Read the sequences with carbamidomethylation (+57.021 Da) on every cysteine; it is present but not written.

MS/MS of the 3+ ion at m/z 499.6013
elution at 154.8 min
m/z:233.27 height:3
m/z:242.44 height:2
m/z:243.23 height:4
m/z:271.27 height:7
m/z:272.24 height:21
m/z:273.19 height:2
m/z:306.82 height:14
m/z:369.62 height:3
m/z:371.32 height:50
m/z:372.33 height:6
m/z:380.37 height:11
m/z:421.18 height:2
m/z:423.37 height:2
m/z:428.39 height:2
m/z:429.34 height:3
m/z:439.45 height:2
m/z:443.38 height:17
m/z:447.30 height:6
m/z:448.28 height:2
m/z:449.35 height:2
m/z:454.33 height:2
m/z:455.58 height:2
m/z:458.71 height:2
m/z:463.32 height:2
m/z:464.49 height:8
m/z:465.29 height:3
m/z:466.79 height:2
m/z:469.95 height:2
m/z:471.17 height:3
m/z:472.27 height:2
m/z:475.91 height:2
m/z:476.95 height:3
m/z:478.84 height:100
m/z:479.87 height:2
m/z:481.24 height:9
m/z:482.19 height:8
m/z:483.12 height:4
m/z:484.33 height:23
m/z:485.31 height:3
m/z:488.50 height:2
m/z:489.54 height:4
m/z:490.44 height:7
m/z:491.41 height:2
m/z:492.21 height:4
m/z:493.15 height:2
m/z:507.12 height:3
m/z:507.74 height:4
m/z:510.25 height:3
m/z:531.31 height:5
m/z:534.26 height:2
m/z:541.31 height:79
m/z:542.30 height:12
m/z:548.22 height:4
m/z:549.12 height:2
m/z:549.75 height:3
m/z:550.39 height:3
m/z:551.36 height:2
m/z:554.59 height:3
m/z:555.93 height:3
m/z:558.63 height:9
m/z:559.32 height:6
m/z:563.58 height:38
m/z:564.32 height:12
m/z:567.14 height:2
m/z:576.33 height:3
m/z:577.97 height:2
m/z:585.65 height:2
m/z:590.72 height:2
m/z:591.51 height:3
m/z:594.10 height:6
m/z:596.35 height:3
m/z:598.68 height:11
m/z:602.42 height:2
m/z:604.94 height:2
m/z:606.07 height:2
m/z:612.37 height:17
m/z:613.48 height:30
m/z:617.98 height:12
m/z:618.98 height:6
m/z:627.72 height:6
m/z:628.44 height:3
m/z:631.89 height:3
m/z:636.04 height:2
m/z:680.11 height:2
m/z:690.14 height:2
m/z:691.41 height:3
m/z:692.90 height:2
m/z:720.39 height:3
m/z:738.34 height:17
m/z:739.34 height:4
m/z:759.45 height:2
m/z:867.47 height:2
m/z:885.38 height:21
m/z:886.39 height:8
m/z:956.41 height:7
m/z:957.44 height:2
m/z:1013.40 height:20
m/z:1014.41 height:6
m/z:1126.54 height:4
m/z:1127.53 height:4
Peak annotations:
* 272.24 = y(2)+ +PR
* 371.32 = y(3)+ +V
* 484.33 = y(4)+ +L
* 541.31 = y(5)+ +G
* 612.37 = y(6)+ +A
* 306.82 = y(6)++
* 759.45 = y(7)+ +F
* 380.37 = y(7)++
* 447.30 = b(4)+
* 738.34 = b(7)+ +SGF
* 369.62 = b(7)++
* 885.38 = b(8)+ +F
* 443.38 = b(8)++
* 956.41 = b(9)+ +A
* 478.84 = b(9)++
* 1013.40 = b(10)+ +G
* 1126.54 = b(11)+ +L
* 563.58 = b(11)++
* 613.48 = b(12)++ +V
* 372.33 = y(3)+ iso1
* 448.28 = b(4)+ iso1
* 485.31 = y(4)+ iso1
* 542.30 = y(5)+ iso1
* 739.34 = b(7)+ iso1
* 886.39 = b(8)+ iso1
* 957.44 = b(9)+ iso1
* 1014.41 = b(10)+ iso1
* 1127.53 = b(11)+ iso1
Best candidate: LEGFSGFFAGLVPR [secure, 99%]
Mass error: -0.2 ppm | Intensity explained: 67% | Bonds covered: 7 of 13 | Protein match: Mitochondrial carrier-like protein 2 (A0A8W8MVH8) | Location: 169-182 | Protein's organism: Magallana gigas | Stretches of unproven order: L1-F4, S5-F7, P13-R14

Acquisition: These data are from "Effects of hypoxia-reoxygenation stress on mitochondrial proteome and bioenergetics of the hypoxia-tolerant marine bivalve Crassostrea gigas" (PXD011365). Species sampled: Magallana gigas. The sample: material: gill mitochondria; extract: phosphoprotein-enriched mitochondrial proteins. For digestion, trypsin was used. Fragmented by CID. Fragment masses are of low resolution, good to about 0.5 m/z.